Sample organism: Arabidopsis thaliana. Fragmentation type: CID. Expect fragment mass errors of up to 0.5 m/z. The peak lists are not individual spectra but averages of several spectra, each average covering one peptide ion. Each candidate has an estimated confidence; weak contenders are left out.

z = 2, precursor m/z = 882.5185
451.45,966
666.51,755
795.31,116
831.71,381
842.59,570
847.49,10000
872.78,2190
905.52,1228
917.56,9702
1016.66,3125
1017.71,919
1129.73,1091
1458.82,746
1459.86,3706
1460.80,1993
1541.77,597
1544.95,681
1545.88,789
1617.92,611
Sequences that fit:
- [iTRAQ8plex]-GC[Carbamidomethyl]LLVGPPGTGK[iTRAQ8plex] - high
Chemical formula: C64[13C]14H134N20[15N]2O21S
Calculated monoisotopic mass: 1763.0225 Da
Identified fragments:
451.45,966 y1+
666.51,755 y4+
795.31,116 ?
831.71,381 ?
842.59,570 y6-H2O+
847.49,10000 b5+
872.78,2190 ?
905.52,1228 ?
917.56,9702 y7+
1016.66,3125 y8+
1017.71,919 y8+ 13C
1129.73,1091 y9+
1458.82,746 ?
1459.86,3706 ?
1460.80,1993 ?
1541.77,597 ?
1544.95,681 ?
1545.88,789 ?
1617.92,611 ?